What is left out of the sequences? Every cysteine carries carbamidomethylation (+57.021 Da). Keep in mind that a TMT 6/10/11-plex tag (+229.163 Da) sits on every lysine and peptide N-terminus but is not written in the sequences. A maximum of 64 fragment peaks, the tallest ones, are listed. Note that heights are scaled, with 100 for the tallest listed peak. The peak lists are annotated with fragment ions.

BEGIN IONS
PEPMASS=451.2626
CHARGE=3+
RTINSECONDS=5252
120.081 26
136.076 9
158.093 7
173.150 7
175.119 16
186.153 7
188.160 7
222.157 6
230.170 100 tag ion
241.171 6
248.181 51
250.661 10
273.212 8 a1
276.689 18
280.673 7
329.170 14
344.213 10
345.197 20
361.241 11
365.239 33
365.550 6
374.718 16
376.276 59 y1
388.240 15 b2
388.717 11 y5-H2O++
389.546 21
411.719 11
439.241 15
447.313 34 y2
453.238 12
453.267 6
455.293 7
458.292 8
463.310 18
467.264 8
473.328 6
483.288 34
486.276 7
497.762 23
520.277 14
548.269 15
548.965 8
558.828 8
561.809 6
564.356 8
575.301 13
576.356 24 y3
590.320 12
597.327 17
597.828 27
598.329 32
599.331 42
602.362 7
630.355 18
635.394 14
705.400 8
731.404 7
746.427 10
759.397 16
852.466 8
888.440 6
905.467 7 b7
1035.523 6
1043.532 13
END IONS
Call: ASVAAM[+15.9949]EAK (tentative, 50%); or SRSSQNSK (doubtful, 5%)
Another sequence also explains some of the peaks.
Measured neutral mass: 1350.766 Da

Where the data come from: In terms of species, the sample is from Homo sapiens. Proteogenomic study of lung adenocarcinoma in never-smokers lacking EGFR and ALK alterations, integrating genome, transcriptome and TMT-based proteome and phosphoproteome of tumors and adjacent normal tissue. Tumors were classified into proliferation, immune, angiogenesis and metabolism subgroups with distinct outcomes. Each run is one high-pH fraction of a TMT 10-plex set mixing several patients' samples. The sample: material: lung tissue; clinical group: never-smoker lung adenocarcinoma without EGFR or ALK alteration; extract: tryptic peptides, high-pH reversed-phase fraction, global proteome; fraction: 10. Digestion enzyme: trypsin. Mass spectrometer: Q Exactive. Fragmentation method: HCD.